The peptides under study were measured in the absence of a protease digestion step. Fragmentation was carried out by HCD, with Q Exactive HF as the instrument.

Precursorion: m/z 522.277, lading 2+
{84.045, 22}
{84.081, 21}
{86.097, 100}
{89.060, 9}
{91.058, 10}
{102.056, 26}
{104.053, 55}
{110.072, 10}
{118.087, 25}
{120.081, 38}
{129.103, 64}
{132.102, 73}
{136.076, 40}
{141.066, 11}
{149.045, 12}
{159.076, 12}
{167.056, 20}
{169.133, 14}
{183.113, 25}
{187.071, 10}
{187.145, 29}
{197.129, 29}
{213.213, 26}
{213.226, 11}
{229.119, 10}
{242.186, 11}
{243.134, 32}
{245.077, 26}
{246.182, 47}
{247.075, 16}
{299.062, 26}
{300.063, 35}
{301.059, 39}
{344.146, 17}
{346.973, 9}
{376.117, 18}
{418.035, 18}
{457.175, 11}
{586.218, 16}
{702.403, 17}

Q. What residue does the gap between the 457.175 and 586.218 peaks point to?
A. Gap of 129.043 observed, consistent with residue mass 129.043 for glutamate (E).

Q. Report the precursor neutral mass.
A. 1042.539 Da [(m/z − 1.00728) × 2].

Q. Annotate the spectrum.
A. 118.09 = y1 | 246.18 = y2 | 702.40 = y6 | 457.18 = b4 | 586.22 = b5 | 84.05 = a1 | 183.11 = a2 | 344.15 = int DEV | 376.12 = int MDE | 84.08 = imm K-NH3 | 86.10 = imm L/I | 102.06 = imm E | 104.05 = imm M

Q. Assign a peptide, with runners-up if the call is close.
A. {"(pyro)-QVMDEVIKV": "very high, 99%"}

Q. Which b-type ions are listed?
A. b4 and b5.

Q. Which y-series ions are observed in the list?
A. y1, y2 and y6.